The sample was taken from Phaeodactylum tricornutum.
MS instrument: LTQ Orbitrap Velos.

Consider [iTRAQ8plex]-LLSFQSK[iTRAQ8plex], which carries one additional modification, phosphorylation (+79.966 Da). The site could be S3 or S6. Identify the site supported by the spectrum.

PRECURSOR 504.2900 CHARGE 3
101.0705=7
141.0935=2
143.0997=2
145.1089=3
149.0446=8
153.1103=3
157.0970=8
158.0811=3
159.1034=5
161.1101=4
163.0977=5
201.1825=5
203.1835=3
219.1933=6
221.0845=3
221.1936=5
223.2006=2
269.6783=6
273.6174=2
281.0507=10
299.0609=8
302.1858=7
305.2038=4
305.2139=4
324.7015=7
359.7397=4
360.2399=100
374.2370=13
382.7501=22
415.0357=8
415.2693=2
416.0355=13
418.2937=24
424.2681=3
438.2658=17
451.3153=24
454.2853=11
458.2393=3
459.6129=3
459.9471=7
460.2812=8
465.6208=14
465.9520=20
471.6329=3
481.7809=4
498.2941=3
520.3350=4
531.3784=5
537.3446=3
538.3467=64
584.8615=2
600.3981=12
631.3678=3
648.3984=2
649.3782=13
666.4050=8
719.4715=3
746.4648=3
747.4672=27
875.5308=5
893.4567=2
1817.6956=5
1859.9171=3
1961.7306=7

Looking at y2(2+) at 269.6783, y2 at 538.3467 and y3 at 666.4050, the match is with S3, not with S6. Modified at S3: [iTRAQ8plex]-LLS[Phospho]FQSK[iTRAQ8plex].

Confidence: 0.99
What each peak is:
101.0705,immonium Q
269.6783,y2(2+)
305.2139,tag ion
324.7015,y3-H2O(2+)
418.2937,b1
451.3153,y1
520.3350,y2-H2O
531.3784,b2
538.3467,y2
600.3981,b3-H3PO4
648.3984,y3-H2O
649.3782,y3-NH3
666.4050,y3
747.4672,b4-H3PO4
875.5308,b5-H3PO4